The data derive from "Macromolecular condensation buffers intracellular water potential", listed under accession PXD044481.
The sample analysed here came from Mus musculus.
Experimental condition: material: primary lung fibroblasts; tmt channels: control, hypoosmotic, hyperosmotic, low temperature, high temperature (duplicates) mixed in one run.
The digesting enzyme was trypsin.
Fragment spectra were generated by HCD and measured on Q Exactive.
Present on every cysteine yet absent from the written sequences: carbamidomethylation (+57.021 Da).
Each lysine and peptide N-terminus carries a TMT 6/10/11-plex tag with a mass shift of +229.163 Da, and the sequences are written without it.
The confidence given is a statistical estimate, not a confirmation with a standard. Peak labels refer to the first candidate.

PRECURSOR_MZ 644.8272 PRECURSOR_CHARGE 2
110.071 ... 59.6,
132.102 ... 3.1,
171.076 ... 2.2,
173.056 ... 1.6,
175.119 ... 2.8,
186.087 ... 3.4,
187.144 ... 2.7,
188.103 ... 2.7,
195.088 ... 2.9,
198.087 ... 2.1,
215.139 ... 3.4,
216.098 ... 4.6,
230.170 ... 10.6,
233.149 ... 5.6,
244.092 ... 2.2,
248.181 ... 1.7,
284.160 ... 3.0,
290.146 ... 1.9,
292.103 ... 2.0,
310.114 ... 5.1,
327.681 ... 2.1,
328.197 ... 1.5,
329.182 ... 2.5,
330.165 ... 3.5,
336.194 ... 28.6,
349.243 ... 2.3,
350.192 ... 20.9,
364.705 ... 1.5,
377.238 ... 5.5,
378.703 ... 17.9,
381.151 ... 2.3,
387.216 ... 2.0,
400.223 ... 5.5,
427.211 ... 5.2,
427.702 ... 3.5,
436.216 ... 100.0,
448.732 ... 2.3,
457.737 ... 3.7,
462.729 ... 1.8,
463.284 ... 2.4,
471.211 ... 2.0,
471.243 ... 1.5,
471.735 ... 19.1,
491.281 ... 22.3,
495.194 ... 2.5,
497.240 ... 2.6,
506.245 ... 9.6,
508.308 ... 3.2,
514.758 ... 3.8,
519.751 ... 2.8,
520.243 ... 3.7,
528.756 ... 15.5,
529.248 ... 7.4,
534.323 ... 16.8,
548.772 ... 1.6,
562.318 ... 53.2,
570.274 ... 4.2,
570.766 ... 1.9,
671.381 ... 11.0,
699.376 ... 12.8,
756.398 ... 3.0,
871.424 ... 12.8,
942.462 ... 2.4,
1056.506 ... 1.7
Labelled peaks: y1+ 132.10; y2+ 233.15; b1+ 377.24; b2+ 491.28; b3+ 562.32; b4+ 699.38; b5+ 756.40; b5++ 378.70; b6+ 871.42; b6++ 436.22; b7+ 942.46; b7++ 471.74; b8+ 1056.51; b8++ 528.76; y2-H2O+ 215.14; y3-H2O+ 329.18; y3-NH3+ 330.17; b6-H2O++ 427.21; b6-NH3++ 427.70; b7-H2O++ 462.73; b8-H2O++ 519.75; b8-NH3++ 520.24; b9-H2O++ 570.27; b9-NH3++ 570.77; a1+ 349.24; a2+ 463.28; a3+ 534.32; a4+ 671.38; GD internal 173.06; NA internal 186.09; NT-CO internal 188.10; HG internal 195.09; NT-H2O internal 198.09; NT internal 216.10; GDA internal 244.09; HGD internal 310.11; AHGD internal 381.15; H immonium 110.07; whole tag 230.17
Matches:
* FNAHGDANTI, 0.99
Mods: only the fixed ones | Theoretical neutral mass: 1287.6411 Da | Precursor mass error: -0.9 ppm | Cleavages seen: 9 of 9 | Species: Mus musculus | Precursor neutral mass: 1287.640 Da | Residues whose order the peaks leave open: none